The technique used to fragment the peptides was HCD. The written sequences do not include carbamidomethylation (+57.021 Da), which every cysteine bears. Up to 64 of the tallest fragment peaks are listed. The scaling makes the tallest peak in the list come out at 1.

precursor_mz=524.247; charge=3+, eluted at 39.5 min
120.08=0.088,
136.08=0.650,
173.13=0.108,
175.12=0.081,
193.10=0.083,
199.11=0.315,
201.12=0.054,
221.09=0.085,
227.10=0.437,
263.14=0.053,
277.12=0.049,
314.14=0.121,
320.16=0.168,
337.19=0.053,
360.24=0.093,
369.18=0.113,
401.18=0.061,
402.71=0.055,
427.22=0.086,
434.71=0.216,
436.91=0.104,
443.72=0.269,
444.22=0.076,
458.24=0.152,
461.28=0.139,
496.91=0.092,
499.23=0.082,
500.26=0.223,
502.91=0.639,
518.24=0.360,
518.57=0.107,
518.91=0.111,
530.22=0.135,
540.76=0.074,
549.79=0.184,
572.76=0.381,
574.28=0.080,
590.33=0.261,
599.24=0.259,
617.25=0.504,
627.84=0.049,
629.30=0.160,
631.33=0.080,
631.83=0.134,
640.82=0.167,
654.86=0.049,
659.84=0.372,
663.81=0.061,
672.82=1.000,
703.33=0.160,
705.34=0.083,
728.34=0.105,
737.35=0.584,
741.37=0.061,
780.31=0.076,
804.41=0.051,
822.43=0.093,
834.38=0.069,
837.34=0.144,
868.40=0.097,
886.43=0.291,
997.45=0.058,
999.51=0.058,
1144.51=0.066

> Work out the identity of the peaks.
* 120.08 = immonium F
* 173.13 = int SI-CO
* 175.12 = y1
* 199.11 = a2
* 201.12 = int SI
* 227.10 = b2
* 277.12 = int FE
* 314.14 = b3
* 337.19 = y6-CH4SO++
* 360.24 = y3
* 369.18 = y6++
* 402.71 = y7-CH4SO++
* 427.22 = b4
* 434.71 = y7++
* 461.28 = y4
* 499.23 = y8++
* 502.91 = parent-CH4SO+++
* 518.24 = parent-H2O+++
* 518.57 = parent-NH3+++
* 518.91 = parent-NH3+++ isotope
* 540.76 = y9-CH4SO++
* 572.76 = y9++
* 574.28 = b5
* 590.33 = y5
* 629.30 = y10++
* 640.82 = y11-CH4SO++
* 663.81 = y11-H2O++
* 672.82 = y11++
* 703.33 = b6
* 728.34 = y12-H2O++
* 804.41 = y7-CH4SO
* 834.38 = b7
* 868.40 = y7
* 997.45 = y8
* 1144.51 = y9

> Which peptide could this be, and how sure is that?
PESIFEMM(+15.99)ETGKR
Probability correct: 95%

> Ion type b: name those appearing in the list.
b2, b3, b4, b5, b6 and b7.

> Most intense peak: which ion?
m/z 672.82 is assigned as y11++, that is, the last 11 residues (SIFEMMETGKR), charge 2+.

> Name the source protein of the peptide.
Exosome complex component RRP42 (EXOSC7, Q15024), residues 249 to 261.

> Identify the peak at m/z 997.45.
m/z 997.45 is y8: the last 8 residues (EMMETGKR), charge 1+.